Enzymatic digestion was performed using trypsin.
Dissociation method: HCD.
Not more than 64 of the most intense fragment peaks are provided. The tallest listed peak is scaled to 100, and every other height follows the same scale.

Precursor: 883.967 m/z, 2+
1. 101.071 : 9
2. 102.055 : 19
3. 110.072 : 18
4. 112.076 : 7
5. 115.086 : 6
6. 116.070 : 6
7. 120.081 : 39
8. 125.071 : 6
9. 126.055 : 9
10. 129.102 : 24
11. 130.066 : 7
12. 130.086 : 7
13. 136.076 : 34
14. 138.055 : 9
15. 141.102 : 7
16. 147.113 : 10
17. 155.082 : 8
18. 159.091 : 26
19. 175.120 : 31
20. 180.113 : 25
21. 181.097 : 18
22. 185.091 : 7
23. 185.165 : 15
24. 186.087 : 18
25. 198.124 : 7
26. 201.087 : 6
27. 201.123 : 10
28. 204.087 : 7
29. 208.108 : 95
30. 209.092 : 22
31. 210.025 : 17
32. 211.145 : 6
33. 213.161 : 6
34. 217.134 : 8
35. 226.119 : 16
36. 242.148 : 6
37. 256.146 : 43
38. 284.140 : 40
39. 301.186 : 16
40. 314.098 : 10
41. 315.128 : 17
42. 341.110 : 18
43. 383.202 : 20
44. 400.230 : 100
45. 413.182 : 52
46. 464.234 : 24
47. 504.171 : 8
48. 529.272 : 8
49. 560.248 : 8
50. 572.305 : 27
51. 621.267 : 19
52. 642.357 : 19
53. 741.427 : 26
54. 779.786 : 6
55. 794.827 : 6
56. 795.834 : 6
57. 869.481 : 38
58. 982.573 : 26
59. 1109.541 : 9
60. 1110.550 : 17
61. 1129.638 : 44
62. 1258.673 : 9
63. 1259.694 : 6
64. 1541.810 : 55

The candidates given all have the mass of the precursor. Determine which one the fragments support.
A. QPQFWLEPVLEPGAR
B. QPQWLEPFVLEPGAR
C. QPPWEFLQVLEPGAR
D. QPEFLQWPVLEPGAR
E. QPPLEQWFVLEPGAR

C; QPPWEFLQVLEPGAR.

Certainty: very strong
Fragment matches: 175.120 -> y1, 400.230 -> y4, 529.272 -> y5, 642.357 -> y6, 741.427 -> y7, 869.481 -> y8, 982.573 -> y9, 1129.638 -> y10, 1258.673 -> y11, 1541.810 -> y13, 226.119 -> b2, 383.202 -> y4-NH3, 208.108 -> b2-H2O, 209.092 -> b2-NH3, 621.267 -> b5-NH3, 101.071 -> a1, 198.124 -> a2, 155.082 -> int(PG), 185.165 -> int(VL-CO), 213.161 -> int(VL), 242.148 -> int(LQ), 256.146 -> int(PW-CO), 284.140 -> int(PW), 413.182 -> int(PWE), 560.248 -> int(PWEF), 102.055 -> imm. E, 120.081 -> imm. F, 159.091 -> imm. W